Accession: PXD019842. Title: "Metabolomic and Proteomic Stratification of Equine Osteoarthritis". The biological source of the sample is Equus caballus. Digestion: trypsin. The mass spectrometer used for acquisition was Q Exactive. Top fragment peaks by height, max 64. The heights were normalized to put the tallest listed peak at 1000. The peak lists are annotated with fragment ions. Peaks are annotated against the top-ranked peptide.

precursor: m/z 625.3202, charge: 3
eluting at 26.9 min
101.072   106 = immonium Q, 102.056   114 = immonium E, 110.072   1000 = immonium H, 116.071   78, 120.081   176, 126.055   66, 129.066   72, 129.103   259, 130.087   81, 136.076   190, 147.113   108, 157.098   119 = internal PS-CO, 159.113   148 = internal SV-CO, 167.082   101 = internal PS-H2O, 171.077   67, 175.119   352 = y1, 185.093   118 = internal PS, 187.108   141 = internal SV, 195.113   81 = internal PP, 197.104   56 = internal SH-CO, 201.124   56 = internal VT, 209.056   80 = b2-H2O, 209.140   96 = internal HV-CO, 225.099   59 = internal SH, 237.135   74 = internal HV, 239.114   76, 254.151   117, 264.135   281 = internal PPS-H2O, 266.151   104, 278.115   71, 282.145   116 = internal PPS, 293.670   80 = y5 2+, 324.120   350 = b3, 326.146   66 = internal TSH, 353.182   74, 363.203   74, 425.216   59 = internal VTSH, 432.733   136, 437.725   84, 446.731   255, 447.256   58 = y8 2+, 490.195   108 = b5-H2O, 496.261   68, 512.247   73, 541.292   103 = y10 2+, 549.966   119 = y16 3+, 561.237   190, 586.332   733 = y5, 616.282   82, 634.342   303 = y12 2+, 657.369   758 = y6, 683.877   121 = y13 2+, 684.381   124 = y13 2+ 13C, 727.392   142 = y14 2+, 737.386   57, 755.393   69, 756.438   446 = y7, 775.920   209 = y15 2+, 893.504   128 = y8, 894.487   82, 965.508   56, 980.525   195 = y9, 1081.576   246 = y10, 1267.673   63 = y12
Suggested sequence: (-17.03)-QDPPSVSVTSHVAPGKER - 99%
Chemical formula: C80H128N24O28 | Mass error: +3.1 ppm | Intensity explained: 73% | Cleavages seen: 12 of 17 | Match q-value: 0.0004 | From protein: Zinc-alpha-2-glycoprotein (AZGP1, A0A3Q2I8Y6)